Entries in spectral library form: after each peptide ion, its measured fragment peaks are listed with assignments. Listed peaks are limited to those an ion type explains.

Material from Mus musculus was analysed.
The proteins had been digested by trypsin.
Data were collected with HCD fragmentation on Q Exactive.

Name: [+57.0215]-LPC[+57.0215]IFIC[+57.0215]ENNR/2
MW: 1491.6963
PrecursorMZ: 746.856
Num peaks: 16
120.081 11 F immonium
133.043 14 C(cam) immonium
143.118 100 a1
175.119 13 y1
230.095 14 internal PC[+57.0215]-28
258.090 43 internal PC[+57.0215]
371.174 18 internal PC[+57.0215]I
403.201 10 y3
428.194 7 b3
518.240 9 internal PC[+57.0215]IF
692.277 33 y5
805.359 29 y6
952.428 63 y7
1065.513 29 y8
1225.542 28 y9
1322.598 28 y10
Probability correct: 90%

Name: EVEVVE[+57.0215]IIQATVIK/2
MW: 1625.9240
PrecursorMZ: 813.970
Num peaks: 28
130.086 11 y1-17
147.113 17 y1
201.123 100 a2
211.107 56 b2-18
229.118 91 b2
254.149 15 internal ATV-18
260.196 17 y2
272.160 11 internal ATV
286.139 25 internal VE[+57.0215]
300.155 12 internal E[+57.0215]I
328.187 17 internal VEV
340.150 62 b3-18
358.160 78 b3
359.263 11 y3
385.207 12 internal VVE[+57.0215]
399.225 19 internal VE[+57.0215]I
439.216 28 b4-18
457.228 26 b4
460.311 24 y4
531.350 26 y5
538.286 16 b5-18
642.384 9 y6-17
659.405 25 y6
772.492 38 y7
885.571 32 y8
1071.635 42 y9
1170.712 34 y10
1269.780 13 y11
Probability correct: 90%